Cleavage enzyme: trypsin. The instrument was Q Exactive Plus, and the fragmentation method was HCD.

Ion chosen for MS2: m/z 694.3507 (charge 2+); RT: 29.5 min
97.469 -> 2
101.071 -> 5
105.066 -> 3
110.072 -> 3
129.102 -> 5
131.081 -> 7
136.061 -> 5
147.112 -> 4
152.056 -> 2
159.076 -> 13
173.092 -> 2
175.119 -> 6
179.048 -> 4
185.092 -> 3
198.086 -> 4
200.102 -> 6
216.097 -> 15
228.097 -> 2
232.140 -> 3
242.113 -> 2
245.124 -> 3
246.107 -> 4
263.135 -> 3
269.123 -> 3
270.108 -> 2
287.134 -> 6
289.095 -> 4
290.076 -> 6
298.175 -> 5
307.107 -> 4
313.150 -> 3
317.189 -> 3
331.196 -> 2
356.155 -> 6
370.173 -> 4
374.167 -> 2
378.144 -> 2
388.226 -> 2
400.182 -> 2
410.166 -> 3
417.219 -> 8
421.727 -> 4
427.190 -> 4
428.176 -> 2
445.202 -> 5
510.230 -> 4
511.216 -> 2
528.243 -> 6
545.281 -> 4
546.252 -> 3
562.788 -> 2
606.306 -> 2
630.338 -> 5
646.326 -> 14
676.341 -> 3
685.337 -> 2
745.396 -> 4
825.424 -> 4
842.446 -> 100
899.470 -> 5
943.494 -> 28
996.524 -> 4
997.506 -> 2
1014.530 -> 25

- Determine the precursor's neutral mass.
  1386.687 Da, found by subtracting 1.00728 from the m/z and multiplying the difference by 2.

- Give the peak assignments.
  101.071: immonium Q
131.081: a2+
159.076: b2+
173.092: int. AT
175.119: y1+
198.086: int. SQ-H2O
200.102: int. QA
216.097: int. SQ
228.097: b3-H2O+
232.140: y2+
246.107: b3+
269.123: int. ASQ-H2O
287.134: int. ASQ
298.175: int. TPV
356.155: b4-H2O+
374.167: b4+
417.219: y4+
421.727: y8++
427.190: b5-H2O+
428.176: b5-NH3+
445.202: b5+
528.243: b6-H2O+
545.281: y5+
546.252: b6+
562.788: y11-H2O++
606.306: y12-H2O++
646.326: y6+
685.337: p-H2O++
745.396: y7+
842.446: y8+
943.494: y9+
996.524: y10-H2O+
997.506: y10-NH3+
1014.530: y10+

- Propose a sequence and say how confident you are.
  SASQATPVTQGQGR (prob. 0.99)